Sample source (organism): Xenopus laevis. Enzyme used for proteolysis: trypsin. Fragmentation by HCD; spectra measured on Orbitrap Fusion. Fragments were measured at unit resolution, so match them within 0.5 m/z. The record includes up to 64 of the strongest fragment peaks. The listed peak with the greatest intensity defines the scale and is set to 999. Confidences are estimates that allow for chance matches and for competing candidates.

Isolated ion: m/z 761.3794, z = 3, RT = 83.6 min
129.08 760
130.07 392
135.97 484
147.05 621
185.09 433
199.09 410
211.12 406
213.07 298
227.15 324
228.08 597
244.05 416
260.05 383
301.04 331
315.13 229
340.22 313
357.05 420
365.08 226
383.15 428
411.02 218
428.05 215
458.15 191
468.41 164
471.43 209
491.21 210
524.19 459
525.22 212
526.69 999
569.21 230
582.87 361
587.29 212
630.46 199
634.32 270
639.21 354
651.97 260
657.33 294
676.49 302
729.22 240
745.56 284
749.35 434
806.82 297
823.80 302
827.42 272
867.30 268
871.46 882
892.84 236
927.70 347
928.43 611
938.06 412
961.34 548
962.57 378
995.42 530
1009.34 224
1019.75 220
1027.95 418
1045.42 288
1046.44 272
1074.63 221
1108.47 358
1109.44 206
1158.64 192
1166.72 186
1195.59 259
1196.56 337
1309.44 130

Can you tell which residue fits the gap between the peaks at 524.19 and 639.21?
Peak-to-peak difference 115.02; matches aspartate (D), residue mass 115.03.

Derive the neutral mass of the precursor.
The expression (m/z − 1.00728) × 3 evaluates to 2281.116 Da.

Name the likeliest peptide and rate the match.
1. LNEAIEDCTNAIKLDDTYIK | 99%

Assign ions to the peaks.
129.08 -> y1-18; 135.97 -> imm Y; 147.05 -> y1; 228.08 -> b2; 260.05 -> y2; 357.05 -> b3; 411.02 -> b4-17; 428.05 -> b4; 524.19 -> y4; 525.22 -> y4 isotope; 639.21 -> y5; 749.35 -> y13^2+; 806.82 -> y14^2+; 867.30 -> y7; 871.46 -> y15^2+; 928.43 -> y16^2+; 995.42 -> y8; 1027.95 -> y18^2+; 1108.47 -> y9; 1109.44 -> y9 isotope

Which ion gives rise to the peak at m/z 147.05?
At m/z 147.05 the ion is y1, which denotes the last residue (K), charge 1+.

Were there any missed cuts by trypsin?
1 skipped, after K13.

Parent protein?
DnaJ homolog subfamily C member 7 (dnajc7.L, A0A1L8ERN9), residues 309 to 328 (shared; other genes: 1).

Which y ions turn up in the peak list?
y1, y2, y4, y5, y7, y8, y9, y13, y14, y15, y16 and y18.